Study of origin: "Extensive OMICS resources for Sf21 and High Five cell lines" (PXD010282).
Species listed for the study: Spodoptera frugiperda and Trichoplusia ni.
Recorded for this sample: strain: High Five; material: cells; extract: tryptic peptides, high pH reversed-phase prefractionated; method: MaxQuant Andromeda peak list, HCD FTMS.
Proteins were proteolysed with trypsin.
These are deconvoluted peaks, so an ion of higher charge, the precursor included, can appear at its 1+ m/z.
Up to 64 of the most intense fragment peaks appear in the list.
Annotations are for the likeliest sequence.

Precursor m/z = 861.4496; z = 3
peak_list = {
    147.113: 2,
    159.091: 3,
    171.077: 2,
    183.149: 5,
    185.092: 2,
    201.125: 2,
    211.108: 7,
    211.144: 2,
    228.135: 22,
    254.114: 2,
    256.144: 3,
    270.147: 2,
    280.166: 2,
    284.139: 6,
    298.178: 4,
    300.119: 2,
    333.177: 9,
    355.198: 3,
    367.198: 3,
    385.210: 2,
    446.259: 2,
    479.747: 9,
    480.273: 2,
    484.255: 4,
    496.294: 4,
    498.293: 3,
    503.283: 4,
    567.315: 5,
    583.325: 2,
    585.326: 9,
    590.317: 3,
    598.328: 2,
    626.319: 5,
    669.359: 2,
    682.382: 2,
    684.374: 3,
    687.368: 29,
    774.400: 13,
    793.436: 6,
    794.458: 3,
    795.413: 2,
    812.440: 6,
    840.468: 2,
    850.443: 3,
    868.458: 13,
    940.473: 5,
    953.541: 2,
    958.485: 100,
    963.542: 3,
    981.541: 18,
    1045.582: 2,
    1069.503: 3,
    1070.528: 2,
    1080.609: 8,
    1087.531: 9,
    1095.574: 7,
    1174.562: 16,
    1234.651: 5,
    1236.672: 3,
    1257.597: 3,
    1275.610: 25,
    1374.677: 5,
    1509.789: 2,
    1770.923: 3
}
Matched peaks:
147.11,y1
159.09,imm W
183.15,int PI-CO
185.09,int SP
201.13,int IS
211.11,b2-NH3
211.14,int PI
228.14,b2
256.14,int PW-CO
280.17,int PIS-H2O
284.14,int PW
298.18,int PIS
333.18,y3
355.20,int PSGI
385.21,int PISS
446.26,y4
479.75,y10(2+)
484.26,int LSPW
496.29,int PWLV
498.29,int PISSL
503.28,y5
585.33,int PISSLS
590.32,y6
669.36,y7-H2O
684.37,int PWLVTS
687.37,y7
774.40,y8
940.47,y10-H2O
958.49,y10
1087.53,y11
1174.56,y12
1257.60,y13-H2O
1275.61,y13
1374.68,y14
Assignment: VQPISSLSPWLVTSEPSSPSGIGEK (99%)
Modifications: none
Calculated mass: 2581.3275 Da
Precursor error: -0.2 ppm
Bonds covered: 13 of 24
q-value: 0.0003
From protein: Moesin/ezrin/radixin homolog 1 (LOC113494967, A0A7E5VM93)
Position in protein: 628-652